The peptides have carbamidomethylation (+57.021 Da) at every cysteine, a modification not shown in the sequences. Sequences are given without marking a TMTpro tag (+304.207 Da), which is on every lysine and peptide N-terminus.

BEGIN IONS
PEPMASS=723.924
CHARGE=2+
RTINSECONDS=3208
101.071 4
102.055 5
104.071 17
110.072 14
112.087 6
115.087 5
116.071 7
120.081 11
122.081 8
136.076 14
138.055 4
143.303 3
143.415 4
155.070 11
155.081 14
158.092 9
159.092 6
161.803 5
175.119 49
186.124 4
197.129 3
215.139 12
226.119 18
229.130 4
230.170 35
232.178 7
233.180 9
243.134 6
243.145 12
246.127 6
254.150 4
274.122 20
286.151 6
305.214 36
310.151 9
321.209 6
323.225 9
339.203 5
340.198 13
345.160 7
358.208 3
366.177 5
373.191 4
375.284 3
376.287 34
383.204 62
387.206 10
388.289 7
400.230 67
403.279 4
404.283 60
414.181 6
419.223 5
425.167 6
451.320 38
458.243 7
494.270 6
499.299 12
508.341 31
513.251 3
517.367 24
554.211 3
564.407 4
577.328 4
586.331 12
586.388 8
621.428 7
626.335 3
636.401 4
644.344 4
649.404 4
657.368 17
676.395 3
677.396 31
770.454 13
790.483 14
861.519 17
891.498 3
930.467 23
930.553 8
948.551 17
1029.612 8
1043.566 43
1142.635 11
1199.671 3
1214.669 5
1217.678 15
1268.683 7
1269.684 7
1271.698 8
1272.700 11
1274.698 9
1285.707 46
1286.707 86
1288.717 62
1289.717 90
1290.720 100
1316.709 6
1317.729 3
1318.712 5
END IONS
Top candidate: VLCIASVPGAR, almost certain
Mods: only the fixed ones; Elemental formula: C57[13C]7H112N16[15N]2O17S; Explained intensity: 38%; Backbone bonds with an ion: 8 of 10; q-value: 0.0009; Neutral mass: 1445.833 Da; Peptide ends: one end was not made by the enzyme
Fragment matches: 112.087 imm. R-NH3; 158.092 y1-NH3; 175.119 y1; 226.119 internal PGA; 229.130 y2-NH3; 254.150 internal VPG; 286.151 y3-NH3; 305.214 tag ion; 345.160 internal CIA; 376.287 a1; 383.204 y4-NH3; 387.206 internal LCI; 400.230 y4; 404.283 b1; 458.243 internal LCIA; 499.299 y5; 517.367 b2; 586.331 y6; 649.404 a3; 657.368 y7; 677.396 b3; 770.454 y8; 790.483 b4; 861.519 b5; 948.551 b6; 1029.612 b7-H2O; 1043.566 y10

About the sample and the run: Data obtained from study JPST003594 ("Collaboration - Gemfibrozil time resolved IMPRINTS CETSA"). Species of origin: Homo sapiens. Recorded for this sample: strain: PC3; fraction: 18. The digesting enzyme was trypsin. Spectra from Q Exactive, fragmentation method HCD.